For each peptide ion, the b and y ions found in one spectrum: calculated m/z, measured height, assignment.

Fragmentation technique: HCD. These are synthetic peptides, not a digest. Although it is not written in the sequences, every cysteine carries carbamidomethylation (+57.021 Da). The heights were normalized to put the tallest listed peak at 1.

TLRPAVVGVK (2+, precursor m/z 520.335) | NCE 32
147.113 ... 0.860 [y1]
215.139 ... 0.060 [b2]
246.181 ... 0.160 [y2]
303.203 ... 0.320 [y3]
319.703 ... 0.050 [b6^2+]
369.237 ... 0.060 [b7^2+]
371.240 ... 0.150 [b3]
397.748 ... 0.210 [b8^2+]
402.271 ... 0.150 [y4]
413.269 ... 0.020 [y8^2+]
447.282 ... 0.020 [b9^2+]
469.811 ... 0.010 [y9^2+]
501.340 ... 0.020 [y5]
539.330 ... 0.060 [b5]
638.398 ... 0.370 [b6]
669.429 ... 0.200 [y7]
737.467 ... 0.290 [b7]
794.488 ... 1.000 [b8]
825.531 ... 0.020 [y8]
893.557 ... 0.610 [b9]

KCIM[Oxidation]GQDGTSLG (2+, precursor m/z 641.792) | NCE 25
189.123 ... 0.800 [y2]
276.155 ... 0.400 [y3]
289.133 ... 0.055 [b2]
377.203 ... 0.055 [y4]
402.217 ... 0.200 [b3]
425.183 ... 0.036 [b7^2+]
434.225 ... 0.055 [y5]
453.694 ... 0.146 [b8^2+]
504.218 ... 0.400 [b9^2+]
547.734 ... 0.509 [b10^2+]
549.251 ... 0.418 [y6]
604.276 ... 0.418 [b11^2+]
734.332 ... 0.418 [y8]
849.359 ... 0.273 [b7]
881.367 ... 0.073 [y9]
906.381 ... 0.146 [b8]
994.451 ... 0.036 [y10]
1007.428 ... 0.673 [b9]
1094.460 ... 1.000 [b10]

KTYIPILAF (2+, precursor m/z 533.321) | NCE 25
166.086 ... 0.710 [y1]
230.150 ... 0.020 [b2]
237.123 ... 0.570 [y2]
302.179 ... 0.060 [b5^2+]
350.207 ... 0.080 [y3]
358.721 ... 0.060 [b6^2+]
393.213 ... 0.010 [b3]
415.263 ... 0.240 [b7^2+]
450.781 ... 0.090 [b8^2+]
506.297 ... 0.290 [b4]
560.344 ... 0.300 [y5]
603.350 ... 0.070 [b5]
716.434 ... 0.830 [b6]
829.518 ... 1.000 [b7]
900.555 ... 0.610 [b8]

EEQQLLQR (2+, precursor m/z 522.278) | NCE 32
175.119 ... 0.370 [y1]
259.092 ... 0.090 [b2]
303.178 ... 0.620 [y2]
387.151 ... 0.050 [b3]
393.235 ... 0.020 [y6^2+]
416.262 ... 1.000 [y3]
515.210 ... 0.030 [b4]
529.346 ... 0.820 [y4]
628.294 ... 0.020 [b5]
657.404 ... 0.700 [y5]
785.463 ... 0.490 [y6]
914.505 ... 0.030 [y7]

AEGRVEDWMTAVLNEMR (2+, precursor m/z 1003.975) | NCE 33
175.119 ... 0.214 [y1]
306.159 ... 0.357 [y2]
414.210 ... 0.143 [b4]
642.321 ... 0.143 [b6]
662.329 ... 0.071 [y5]
757.348 ... 1.000 [b7]
903.935 ... 0.857 [y15^2+]
933.482 ... 0.143 [y8]
1064.523 ... 0.143 [y9]
1250.602 ... 0.714 [y10]
1365.629 ... 0.071 [y11]

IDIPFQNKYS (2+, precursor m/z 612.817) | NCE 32
106.050 ... 0.080 [y1]
229.118 ... 0.810 [b2]
269.113 ... 0.100 [y2]
342.202 ... 0.060 [b3]
397.208 ... 0.070 [y3]
442.219 ... 0.500 [y7^2+]
498.761 ... 0.110 [y8^2+]
511.251 ... 0.130 [y4]
639.310 ... 0.140 [y5]
786.378 ... 0.210 [y6]
883.431 ... 1.000 [y7]
996.515 ... 0.100 [y8]
1111.542 ... 0.050 [y9]

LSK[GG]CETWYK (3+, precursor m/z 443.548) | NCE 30
147.113 ... 0.680 [y1]
201.123 ... 0.250 [b2]
222.134 ... 0.010 [b3^2+]
248.631 ... 0.020 [y3^2+]
299.155 ... 0.050 [y4^2+]
302.150 ... 0.020 [b4^2+]
310.176 ... 1.000 [y2]
443.692 ... 0.060 [y6^2+]
496.255 ... 0.670 [y3]
564.761 ... 0.220 [y7^2+]
597.303 ... 0.760 [y4]
603.292 ... 0.040 [b4]
608.277 ... 0.300 [y8^2+]
726.346 ... 0.380 [y5]
833.382 ... 0.030 [b6]
886.376 ... 0.910 [y6]

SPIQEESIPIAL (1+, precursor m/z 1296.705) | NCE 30
185.092 ... 0.085 [b2]
298.176 ... 0.203 [b3]
413.276 ... 0.356 [y4]
426.235 ... 0.712 [b4]
555.277 ... 0.627 [b5]
684.320 ... 1.000 [b6]
771.352 ... 0.593 [b7]
884.436 ... 0.424 [b8]